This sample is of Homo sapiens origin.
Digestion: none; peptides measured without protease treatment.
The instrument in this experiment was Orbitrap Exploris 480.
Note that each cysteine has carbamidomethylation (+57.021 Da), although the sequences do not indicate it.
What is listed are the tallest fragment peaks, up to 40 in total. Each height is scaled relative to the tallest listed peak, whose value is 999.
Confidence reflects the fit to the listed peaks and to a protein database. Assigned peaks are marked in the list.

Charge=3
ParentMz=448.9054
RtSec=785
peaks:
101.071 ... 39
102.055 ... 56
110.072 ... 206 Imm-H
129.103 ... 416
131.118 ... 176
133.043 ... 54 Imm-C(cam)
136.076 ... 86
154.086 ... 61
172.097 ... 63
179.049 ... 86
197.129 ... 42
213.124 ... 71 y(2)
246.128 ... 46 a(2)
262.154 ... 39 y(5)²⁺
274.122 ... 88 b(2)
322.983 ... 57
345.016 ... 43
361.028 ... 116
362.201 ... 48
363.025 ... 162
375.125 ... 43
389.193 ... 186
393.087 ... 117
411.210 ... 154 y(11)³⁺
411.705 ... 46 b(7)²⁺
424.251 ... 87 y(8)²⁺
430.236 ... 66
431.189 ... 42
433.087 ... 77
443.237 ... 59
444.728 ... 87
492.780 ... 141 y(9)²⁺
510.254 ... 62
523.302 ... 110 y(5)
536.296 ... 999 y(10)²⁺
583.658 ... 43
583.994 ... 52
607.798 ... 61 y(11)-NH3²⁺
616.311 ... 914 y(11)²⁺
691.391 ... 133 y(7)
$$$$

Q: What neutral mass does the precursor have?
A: 1343.694 Da, which is the difference m/z − 1.00728 multiplied by 3.

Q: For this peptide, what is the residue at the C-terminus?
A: Proline (P)

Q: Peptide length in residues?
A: Residue count: 12.

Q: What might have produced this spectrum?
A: {"LCSHRPAPGRPP": "99%"}